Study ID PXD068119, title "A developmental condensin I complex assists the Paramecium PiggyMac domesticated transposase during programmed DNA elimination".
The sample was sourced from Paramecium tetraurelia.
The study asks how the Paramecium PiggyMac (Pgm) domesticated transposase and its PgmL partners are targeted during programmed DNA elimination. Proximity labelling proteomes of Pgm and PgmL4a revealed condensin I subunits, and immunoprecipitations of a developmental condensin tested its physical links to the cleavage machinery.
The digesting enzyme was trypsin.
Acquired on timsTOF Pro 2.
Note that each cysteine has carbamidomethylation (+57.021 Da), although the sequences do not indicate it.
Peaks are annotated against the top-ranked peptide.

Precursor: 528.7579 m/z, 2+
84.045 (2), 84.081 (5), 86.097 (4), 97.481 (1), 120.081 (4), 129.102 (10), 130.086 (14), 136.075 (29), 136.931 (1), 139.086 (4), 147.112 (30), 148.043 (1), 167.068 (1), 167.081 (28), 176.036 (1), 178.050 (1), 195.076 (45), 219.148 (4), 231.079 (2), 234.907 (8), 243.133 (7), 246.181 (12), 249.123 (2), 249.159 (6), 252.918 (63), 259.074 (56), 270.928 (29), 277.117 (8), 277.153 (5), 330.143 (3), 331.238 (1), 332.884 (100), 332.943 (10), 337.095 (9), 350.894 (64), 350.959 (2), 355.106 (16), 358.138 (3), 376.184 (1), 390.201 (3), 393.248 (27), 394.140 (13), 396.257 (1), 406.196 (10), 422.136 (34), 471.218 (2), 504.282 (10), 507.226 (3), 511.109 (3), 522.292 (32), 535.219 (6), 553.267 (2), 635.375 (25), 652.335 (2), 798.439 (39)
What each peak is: y1 +K (147.11), y2 +V (246.18), y3 +F (393.25), y4 +E (522.29), y5 +L (635.38), y6 +Y (798.44), b2 +[Gln->pyro-Glu]-QM[Oxidation] (259.07), b3 +Y (422.14), b4 +L (535.22), y1-H2O (129.10), y1-NH3 (130.09), y4-H2O (504.28), b2-CH4SO (195.08), b3-CH4SO (358.14), a1 (84.05), a2 (231.08), a3 (394.14), a4 (507.23), LE internal (243.13), EF-CO internal (249.12), YL-CO internal (249.16), EF internal (277.12), YL internal (277.15), EFV internal (376.18), LEF internal (390.20), YLE internal (406.20), YLEF internal (553.27), imm. K-NH3 (84.08), imm. L/I (86.10), imm. F (120.08), imm. Y (136.08)
Match: [Gln->pyro-Glu]-QM[Oxidation]YLEFVK
Probability: 0.99
Lower-ranked matches: none
Modifications: cyclisation to pyroglutamate on the N-terminus and oxidation on M2
Formula: C50H73N9O14S
Calculated mass: 1055.4998 Da
Precursor mass error: +1.4 ppm
Matched intensity: 56%
Bonds covered: 6 of 7
Protein: PiggyBac transposable element-derived protein domain-containing protein (GSPATT00012475001, A0D1N4)
Position in protein: 839-846
Taxon: Paramecium tetraurelia
Stretches of unproven order: Q1-M2